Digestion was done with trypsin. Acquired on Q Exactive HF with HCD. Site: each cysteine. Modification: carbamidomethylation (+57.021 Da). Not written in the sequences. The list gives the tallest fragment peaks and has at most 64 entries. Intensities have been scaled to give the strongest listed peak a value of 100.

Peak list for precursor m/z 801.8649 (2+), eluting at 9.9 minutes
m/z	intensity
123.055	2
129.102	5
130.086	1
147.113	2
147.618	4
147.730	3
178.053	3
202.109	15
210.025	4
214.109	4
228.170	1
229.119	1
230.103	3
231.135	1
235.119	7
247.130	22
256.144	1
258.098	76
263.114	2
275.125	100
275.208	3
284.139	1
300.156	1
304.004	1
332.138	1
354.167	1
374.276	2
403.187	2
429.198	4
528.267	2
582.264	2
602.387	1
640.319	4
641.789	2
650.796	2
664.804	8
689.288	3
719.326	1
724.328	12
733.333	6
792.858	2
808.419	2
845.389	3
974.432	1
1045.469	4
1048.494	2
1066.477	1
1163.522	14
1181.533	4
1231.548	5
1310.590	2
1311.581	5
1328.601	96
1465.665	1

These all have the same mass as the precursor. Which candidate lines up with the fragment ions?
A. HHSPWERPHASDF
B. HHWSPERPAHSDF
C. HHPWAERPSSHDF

(C)
The counts of b and y ions that match are 6 for A, 6 for B and 11 for C.

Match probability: 0.99
Interpreted peaks:
int(HP)	235.119
a2	247.130
int(PW-CO)	256.144
b2	275.125
int(PW)	284.139
b3-H2O	354.167
int(PWAER)	640.319
y11²⁺	664.804
y6	689.288
b12²⁺	719.326
y12-H2O²⁺	724.328
y12²⁺	733.333
prec-H2O²⁺	792.858
y7	845.389
y8	974.432
y9	1045.469
y10	1231.548
y11-H2O	1310.590
y11-NH3	1311.581
y11	1328.601
y12	1465.665